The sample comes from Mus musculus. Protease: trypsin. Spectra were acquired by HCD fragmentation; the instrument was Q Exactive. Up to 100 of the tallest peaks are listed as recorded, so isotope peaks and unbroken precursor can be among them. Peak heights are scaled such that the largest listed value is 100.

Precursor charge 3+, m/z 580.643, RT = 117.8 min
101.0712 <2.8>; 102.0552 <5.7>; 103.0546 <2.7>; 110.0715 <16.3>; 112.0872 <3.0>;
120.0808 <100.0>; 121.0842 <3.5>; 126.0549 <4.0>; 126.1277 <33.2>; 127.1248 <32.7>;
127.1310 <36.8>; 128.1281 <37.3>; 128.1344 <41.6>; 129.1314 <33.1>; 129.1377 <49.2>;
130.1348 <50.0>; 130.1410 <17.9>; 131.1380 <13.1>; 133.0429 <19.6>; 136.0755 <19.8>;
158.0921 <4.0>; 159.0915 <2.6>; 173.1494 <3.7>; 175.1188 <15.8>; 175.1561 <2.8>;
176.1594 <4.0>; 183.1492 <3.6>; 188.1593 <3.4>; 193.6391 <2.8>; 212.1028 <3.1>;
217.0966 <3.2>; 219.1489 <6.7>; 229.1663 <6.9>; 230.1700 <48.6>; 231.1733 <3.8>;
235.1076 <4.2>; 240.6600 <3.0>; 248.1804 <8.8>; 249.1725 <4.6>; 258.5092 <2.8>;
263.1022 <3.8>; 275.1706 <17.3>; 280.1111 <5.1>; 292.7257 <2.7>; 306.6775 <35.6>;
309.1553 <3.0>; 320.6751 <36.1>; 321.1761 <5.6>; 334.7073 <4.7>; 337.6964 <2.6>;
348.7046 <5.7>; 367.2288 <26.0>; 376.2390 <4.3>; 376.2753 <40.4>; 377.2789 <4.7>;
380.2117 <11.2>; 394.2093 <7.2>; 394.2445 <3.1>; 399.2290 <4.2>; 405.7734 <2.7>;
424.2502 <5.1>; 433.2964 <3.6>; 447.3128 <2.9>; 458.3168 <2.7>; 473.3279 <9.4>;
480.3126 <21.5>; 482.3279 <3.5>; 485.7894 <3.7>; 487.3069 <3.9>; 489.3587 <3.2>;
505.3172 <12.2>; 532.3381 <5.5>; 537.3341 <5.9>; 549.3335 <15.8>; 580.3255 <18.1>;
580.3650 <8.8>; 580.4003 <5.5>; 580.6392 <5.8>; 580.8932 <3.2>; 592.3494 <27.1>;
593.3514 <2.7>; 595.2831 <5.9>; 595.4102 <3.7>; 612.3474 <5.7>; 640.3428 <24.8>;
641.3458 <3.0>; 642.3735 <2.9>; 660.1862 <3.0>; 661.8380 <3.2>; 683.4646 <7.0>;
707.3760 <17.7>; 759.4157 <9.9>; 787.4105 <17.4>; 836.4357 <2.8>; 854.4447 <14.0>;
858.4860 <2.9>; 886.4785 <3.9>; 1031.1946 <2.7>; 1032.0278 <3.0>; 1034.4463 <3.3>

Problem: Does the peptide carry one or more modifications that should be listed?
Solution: Yes. To report: a TMT 6/10/11-plex tag on the N-terminus, carbamidomethylation on C3 and a TMT 6/10/11-plex tag on K10.

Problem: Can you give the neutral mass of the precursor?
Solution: 1738.907 Da, i.e. (m/z − 1.00728) × 3.

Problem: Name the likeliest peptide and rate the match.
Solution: (+229.16)-HLC(+57.02)FVFDSEK(+229.16)
Certainty: high

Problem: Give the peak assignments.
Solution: 102.0552 is immonium E, 110.0715 is immonium H, 120.0808 is immonium F, 121.0842 is immonium F 13C, 126.1277 is reporter ion, 127.1248 is reporter ion, 127.1310 is reporter ion, 128.1281 is reporter ion, 128.1344 is reporter ion, 129.1314 is reporter ion, 129.1377 is reporter ion, 130.1348 is reporter ion, 130.1410 is reporter ion, 131.1380 is reporter ion, 133.0429 is immonium C(cam), 230.1700 is cleaved tag, 231.1733 is cleaved tag 13C, 235.1076 is int(FD-28), 240.6600 is b2^2, 263.1022 is int(FD), 320.6751 is b3^2, 321.1761 is b3^2 13C, 367.2288 is b1, 376.2753 is y1, 377.2789 is y1 13C, 394.2093 is b4^2, 480.3126 is b2, 487.3069 is y2-18, 505.3172 is y2, 592.3494 is y3, 593.3514 is y3 13C, 612.3474 is a3, 640.3428 is b3, 641.3458 is b3 13C, 707.3760 is y4, 759.4157 is a4, 787.4105 is b4, 836.4357 is y5-18, 854.4447 is y5, 858.4860 is a5, 886.4785 is b5

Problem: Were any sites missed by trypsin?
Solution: No missed sites.